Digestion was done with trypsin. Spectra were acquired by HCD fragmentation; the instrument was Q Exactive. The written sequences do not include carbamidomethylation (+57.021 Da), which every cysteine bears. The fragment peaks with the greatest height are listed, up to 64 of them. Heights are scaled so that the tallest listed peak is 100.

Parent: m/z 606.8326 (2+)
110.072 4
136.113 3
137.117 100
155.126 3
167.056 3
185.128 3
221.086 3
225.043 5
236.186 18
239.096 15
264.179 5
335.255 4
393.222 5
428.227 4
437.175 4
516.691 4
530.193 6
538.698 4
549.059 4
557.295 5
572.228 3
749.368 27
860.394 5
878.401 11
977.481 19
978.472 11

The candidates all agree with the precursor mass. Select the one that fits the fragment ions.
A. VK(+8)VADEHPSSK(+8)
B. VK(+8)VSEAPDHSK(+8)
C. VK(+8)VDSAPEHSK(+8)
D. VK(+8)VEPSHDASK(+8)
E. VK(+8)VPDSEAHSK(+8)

The answer is D. Counting the matched b and y ions gives 6 for A, 6 for B, 6 for C, 9 for D and 6 for E.

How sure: 0.99
Marked peaks: imm(H) (110.072); y1-H2O (137.117); y1 (155.126); b2 (236.186); b3 (335.255); b7++ (393.222); y4 (428.227); int PSHD (437.175); y10++ (557.295); y7 (749.368); y8-H2O (860.394); y8 (878.401); y9 (977.481)